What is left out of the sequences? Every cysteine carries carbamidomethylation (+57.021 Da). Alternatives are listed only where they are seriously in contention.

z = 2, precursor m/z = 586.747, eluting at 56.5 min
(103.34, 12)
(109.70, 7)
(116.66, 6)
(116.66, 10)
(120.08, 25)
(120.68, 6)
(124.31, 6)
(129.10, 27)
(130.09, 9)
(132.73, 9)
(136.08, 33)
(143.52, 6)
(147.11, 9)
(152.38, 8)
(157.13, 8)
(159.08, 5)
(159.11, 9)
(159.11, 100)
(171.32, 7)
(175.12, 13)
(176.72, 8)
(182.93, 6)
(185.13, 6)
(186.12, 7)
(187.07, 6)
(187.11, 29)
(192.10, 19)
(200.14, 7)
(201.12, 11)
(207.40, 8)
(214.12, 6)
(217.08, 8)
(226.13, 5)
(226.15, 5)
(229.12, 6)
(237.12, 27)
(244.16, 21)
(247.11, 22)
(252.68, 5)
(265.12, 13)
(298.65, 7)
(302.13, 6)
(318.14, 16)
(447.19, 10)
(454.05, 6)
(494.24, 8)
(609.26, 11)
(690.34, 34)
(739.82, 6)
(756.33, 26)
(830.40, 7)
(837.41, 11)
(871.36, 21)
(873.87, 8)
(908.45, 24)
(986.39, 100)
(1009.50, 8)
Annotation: 120.08 -> imm(F), 159.11 -> a2, 175.12 -> y1, 187.11 -> b2, 302.13 -> b3, 494.24 -> y3, 609.26 -> y4, 756.33 -> y5, 871.36 -> y6, 986.39 -> y7
Candidate sequences:
#1 SVDDFDW(+31.99)TR 0.90
Modified residues: dioxidation on W7; Calculated mass: 1171.4782 Da; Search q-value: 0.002; Protein match: MAM and LDL-receptor class A domain-containing protein 1 (MALRD1, A0A2B4S394); Position in protein: 2060-2068; Observed mass: 1171.479 Da; Order not fixed by the main ion series: S1-V2, W7-T8

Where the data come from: The biological material was derived from Stylophora pistillata. Bleached skeletal powder cross-linked with BS3 (5 or 10 mM), decalcified in 0.5 M EDTA into soluble and insoluble fractions, SDS-PAGE stacked, in-gel trypsin digestion; C18 reversed-phase LC-MS/MS on Q Exactive HF, cross-link search. The sample: material: skeleton (cleaned skeletal powder); treatment: BS3 cross-linking; extract: EDTA-soluble skeletal organic matrix. Proteins were subjected to digestion with trypsin. The spectra were recorded on Q Exactive HF.